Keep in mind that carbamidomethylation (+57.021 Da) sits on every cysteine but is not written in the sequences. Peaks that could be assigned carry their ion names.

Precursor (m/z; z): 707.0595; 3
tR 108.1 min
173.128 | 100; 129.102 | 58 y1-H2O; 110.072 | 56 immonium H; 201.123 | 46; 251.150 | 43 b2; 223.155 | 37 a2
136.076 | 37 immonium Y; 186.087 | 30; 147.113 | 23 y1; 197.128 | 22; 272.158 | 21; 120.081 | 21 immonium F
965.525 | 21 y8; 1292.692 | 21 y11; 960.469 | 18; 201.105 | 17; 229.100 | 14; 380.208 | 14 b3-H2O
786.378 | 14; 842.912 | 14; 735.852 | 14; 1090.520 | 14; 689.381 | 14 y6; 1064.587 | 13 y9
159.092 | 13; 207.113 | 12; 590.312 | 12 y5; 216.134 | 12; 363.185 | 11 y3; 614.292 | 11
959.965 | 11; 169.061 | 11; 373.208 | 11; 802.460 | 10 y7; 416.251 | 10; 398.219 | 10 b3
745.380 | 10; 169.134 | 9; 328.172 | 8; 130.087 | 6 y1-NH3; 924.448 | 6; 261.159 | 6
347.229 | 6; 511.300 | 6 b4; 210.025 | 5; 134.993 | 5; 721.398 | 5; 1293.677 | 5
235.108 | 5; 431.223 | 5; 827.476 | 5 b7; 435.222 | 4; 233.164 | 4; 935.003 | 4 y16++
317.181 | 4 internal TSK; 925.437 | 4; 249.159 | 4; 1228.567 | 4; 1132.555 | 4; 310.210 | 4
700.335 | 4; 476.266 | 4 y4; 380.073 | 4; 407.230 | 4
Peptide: HLFLTSKPMVYLVNLSEK (confidence 99%)
Formula: C99H159N23O26S
Calculated mass: 2118.1547 Da
Matched intensity: 45%
Backbone bonds with an ion: 12 of 17
Source protein: Obg-like ATPase 1 (OLA1, Q9NTK5)
Location: 217-234
Observed mass: 2118.157 Da
Residues the ladder does not order: H1-L2, T5-K7, P8-M9, S16-E17

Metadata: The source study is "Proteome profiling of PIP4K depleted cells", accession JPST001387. Sample species: Homo sapiens. Enzyme used for proteolysis: trypsin. Data acquired on Q Exactive.